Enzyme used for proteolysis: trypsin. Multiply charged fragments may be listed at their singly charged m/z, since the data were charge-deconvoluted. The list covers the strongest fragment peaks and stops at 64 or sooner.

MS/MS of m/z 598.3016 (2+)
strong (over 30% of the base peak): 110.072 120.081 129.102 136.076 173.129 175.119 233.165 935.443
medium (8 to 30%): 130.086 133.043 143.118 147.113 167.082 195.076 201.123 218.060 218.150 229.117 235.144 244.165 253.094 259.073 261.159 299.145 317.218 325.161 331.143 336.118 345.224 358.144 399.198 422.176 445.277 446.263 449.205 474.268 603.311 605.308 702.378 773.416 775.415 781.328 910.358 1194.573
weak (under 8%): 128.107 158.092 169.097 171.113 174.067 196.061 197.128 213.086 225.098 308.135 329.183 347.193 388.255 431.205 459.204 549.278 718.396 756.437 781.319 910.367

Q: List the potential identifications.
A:
1) FIC[Carbamidomethyl]GIC[Carbamidomethyl]GAGLK, probability 99%

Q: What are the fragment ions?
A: immonium F = 120.08, y1-H2O = 129.10, y1-NH3 = 130.09, immonium C(cam) = 133.04, y1 = 147.11, a2 = 233.17, b2 = 261.16, y3 = 317.22, internal IC[Carbamidomethyl]G = 331.14, y4 = 388.26, y5 = 445.28, y6 = 605.31, y7 = 718.40, y8 = 775.42, y9 = 935.44

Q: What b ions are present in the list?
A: b2.

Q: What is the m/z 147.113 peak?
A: Identity of m/z 147.113: y1 - the last residue (K), charge 1+.